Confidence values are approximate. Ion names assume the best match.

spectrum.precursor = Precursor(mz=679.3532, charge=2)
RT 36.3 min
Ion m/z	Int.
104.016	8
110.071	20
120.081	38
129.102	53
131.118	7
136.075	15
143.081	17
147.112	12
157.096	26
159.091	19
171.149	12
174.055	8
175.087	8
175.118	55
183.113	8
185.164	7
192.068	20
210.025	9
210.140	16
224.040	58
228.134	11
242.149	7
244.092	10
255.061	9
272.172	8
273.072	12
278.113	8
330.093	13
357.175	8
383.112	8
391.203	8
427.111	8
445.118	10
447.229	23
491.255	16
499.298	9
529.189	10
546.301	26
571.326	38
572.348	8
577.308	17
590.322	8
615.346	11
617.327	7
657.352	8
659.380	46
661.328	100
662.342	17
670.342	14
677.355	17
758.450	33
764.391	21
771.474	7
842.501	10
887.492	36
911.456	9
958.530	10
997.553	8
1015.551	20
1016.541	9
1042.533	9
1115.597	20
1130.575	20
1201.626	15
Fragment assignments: 175.118 -> y1; 447.229 -> y4; 546.301 -> y5; 659.380 -> y6; 758.450 -> y7; 887.492 -> y8; 958.530 -> y9; 1015.551 -> y10; 1130.575 -> y11; 1201.626 -> y12; 157.096 -> b2; 228.134 -> b3; 997.553 -> y10-H2O; 129.102 -> a2; 670.342 -> prec-H2O++; 244.092 -> internal ADG; 357.175 -> internal GAEV
Proposed sequence: GVADGAEVLVSNAR - fairly confident
PTMs: none
Precursor mass error: -5.8 ppm
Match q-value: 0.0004
Precursor neutral mass: 1356.692 Da
Order not fixed by the main ion series: G1-V2, S11-A13

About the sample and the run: Enzyme: trypsin. Instrument used: Q Exactive HF.